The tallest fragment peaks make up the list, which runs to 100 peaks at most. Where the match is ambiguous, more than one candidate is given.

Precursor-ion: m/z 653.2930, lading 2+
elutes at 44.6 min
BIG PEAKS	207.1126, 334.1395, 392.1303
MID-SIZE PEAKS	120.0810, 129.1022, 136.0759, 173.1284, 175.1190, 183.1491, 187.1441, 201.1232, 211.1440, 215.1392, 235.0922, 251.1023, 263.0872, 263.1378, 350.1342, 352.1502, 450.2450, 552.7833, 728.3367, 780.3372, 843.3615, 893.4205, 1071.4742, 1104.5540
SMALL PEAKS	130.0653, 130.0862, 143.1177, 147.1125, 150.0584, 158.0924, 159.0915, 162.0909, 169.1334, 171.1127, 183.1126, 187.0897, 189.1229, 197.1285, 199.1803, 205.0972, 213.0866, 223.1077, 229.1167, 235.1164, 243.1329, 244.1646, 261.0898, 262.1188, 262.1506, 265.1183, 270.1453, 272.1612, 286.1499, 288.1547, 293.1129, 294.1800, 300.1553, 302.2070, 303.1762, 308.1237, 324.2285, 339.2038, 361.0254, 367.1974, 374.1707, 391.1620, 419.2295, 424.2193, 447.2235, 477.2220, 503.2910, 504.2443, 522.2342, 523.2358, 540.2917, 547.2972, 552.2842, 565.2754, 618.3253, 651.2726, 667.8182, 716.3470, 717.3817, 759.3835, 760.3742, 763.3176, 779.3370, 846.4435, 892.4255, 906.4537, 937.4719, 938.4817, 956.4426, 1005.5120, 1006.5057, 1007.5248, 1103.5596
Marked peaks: 175.12: y1 +R, 303.18: y2 +Q, 450.25: y3 +F, 565.28: y4 +D, 728.34: y5 +Y, 843.36: y6 +D, 956.44: y7 +L, 1071.47: y8 +D, 350.13: b3 +SFD, 158.09: y1-NH3, 286.15: y2-NH3, 207.11: a2, 391.16: internal DFQ, 120.08: immonium F, 136.08: immonium Y
Leading candidate: SFDLDYDFQR (confident)
Molecular formula: C59H80N14O20
Monoisotopic mass: 1304.5673 Da
Precursor mass error: +3.2 ppm
Explained intensity: 26%
Cleavages seen: 8 of 9
Protein match: Heterogeneous nuclear ribonucleoproteins C1/C2 (HNRNPC, P07910)
Protein positions: 121-130
Organism: Homo sapiens
Cleavage: one end was not made by the enzyme
Order taken from the database: S1-F2

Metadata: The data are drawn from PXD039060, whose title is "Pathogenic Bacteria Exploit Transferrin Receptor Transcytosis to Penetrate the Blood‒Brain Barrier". Species sampled: Homo sapiens. Conditions of this sample: strain: HBMEC (human brain microvascular endothelial cells). Digestion enzyme: trypsin. Precursors were fragmented using HCD; instrument: Q Exactive HF.